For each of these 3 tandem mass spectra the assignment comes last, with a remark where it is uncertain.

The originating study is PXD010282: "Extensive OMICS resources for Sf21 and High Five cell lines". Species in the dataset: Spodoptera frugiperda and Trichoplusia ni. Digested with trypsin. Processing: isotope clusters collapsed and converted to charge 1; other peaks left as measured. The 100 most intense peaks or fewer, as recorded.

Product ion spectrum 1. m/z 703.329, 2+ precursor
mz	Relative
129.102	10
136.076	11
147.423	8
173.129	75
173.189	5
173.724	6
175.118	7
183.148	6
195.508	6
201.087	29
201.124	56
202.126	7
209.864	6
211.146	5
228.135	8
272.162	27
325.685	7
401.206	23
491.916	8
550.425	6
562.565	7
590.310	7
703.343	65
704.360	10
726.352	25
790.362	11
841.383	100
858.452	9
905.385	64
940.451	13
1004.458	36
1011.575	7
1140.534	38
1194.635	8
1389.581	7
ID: unassigned
Observed mass: 1404.643 Da

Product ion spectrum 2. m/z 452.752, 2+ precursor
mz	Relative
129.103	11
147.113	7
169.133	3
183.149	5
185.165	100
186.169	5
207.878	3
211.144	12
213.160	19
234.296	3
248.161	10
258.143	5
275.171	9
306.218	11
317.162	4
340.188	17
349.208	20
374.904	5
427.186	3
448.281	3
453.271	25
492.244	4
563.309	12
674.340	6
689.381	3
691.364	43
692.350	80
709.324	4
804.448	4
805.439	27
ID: VIEDVTTK
Probability: 99%
Modifications: none
Explained intensity: 65%
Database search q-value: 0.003
Observed mass: 903.489 Da
Fragment ions: y1-H2O at 129.103, y1 at 147.113, a2 at 185.165, a2 13C at 186.169, b2 at 213.160, y2 at 248.161, y3 at 349.208, y4 at 448.281, y5 at 563.309, y6-H2O at 674.340, y6 at 692.350, y7 at 805.439

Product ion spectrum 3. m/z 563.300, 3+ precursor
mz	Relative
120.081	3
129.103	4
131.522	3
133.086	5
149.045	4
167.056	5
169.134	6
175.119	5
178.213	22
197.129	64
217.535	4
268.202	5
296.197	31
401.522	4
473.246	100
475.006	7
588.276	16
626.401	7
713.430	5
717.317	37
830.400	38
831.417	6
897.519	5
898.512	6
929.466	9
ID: no reliable match
Observed mass: 1686.878 Da